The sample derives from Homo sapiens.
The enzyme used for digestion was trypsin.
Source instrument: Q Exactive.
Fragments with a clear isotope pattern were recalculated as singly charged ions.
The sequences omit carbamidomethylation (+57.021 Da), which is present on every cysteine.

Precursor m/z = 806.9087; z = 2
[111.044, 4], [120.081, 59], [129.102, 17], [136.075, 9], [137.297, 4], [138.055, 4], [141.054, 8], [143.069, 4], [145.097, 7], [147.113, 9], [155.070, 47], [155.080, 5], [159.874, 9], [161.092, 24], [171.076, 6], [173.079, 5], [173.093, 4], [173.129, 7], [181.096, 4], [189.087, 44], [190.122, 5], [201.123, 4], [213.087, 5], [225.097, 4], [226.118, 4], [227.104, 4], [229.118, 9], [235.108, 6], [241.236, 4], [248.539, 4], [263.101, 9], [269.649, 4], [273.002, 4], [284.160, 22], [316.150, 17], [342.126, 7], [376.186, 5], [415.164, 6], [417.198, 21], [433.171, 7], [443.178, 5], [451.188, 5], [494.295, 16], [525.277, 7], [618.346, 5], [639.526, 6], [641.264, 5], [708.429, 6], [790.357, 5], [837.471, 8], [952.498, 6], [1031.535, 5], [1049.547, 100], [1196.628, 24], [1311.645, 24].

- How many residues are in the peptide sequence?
  Residues: 14.

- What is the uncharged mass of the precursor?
  1611.803 Da, the result of (m/z minus 1.00728) times 2.

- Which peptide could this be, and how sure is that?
  TSIDFPDETLSFIK
Assignment confidence: 0.99
Runners-up: none found

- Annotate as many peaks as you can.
  1049.547 -> y9; 120.081 -> Imm-F; 189.087 -> b2; 1311.645 -> y11; 1196.628 -> y10; 161.092 -> a2; 284.160 -> b3-18; 417.198 -> b4; 129.102 -> y1-18; 316.150 -> int SID; 494.295 -> y4; 147.113 -> y1; 229.118 -> int ID; 263.101 -> int DF; 837.471 -> y7; 173.129 -> int SI-28; 525.277 -> y9^2+; 708.429 -> y6; 171.076 -> b2-18; 952.498 -> y8; 235.108 -> int SF; 1031.535 -> y9-18; 213.087 -> int PD; 376.186 -> int IDF; 443.178 -> int PDET; 201.123 -> int SI

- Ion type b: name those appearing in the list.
  b2 and b4.

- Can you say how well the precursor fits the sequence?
  Calc. m/z 806.9089, error -0.2 ppm.

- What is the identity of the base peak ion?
  The peak at m/z 1049.547 is assigned to y9, which represents the last 9 residues (PDETLSFIK), charge 1+.

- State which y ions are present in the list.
  y1, y4, y6, y7, y8, y9, y10 and y11.